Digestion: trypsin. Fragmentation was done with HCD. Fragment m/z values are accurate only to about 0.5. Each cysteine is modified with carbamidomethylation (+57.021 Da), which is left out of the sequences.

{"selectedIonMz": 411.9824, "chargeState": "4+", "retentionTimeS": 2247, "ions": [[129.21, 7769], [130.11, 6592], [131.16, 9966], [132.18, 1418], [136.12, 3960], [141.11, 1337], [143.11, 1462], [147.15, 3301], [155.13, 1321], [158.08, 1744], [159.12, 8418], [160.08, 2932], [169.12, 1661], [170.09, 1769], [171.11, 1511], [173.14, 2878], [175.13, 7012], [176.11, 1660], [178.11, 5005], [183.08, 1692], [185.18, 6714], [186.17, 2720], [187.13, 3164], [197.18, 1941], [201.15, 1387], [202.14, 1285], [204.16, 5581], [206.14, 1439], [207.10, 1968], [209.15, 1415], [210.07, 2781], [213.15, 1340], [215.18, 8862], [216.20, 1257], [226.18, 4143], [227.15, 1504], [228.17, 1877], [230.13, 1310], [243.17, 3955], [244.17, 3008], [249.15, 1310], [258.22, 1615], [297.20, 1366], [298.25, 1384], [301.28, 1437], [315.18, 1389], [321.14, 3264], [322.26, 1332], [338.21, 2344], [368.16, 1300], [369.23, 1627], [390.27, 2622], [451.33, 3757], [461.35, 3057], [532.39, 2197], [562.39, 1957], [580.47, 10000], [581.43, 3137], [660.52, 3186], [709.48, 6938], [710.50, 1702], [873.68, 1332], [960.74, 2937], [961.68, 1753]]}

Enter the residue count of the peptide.
It contains 16 residues.

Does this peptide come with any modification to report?
The answer is no.

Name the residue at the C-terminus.
Lysine, i.e. K.

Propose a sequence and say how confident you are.
VLSAADKSNVKAAWGK (confidence 99%)

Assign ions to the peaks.
m/z 129.21: y1-H2O
m/z 147.15: y1
m/z 159.12: imm. W
m/z 185.18: a2
m/z 204.16: y2
m/z 213.15: b2
m/z 321.14: y9^3+
m/z 390.27: y3
m/z 461.35: y4
m/z 532.39: y5
m/z 660.52: y6
m/z 873.68: y8
m/z 960.74: y9
m/z 961.68: y9 13C

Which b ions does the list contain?
b2.

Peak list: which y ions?
y1, y2, y3, y4, y5, y6, y8 and y9.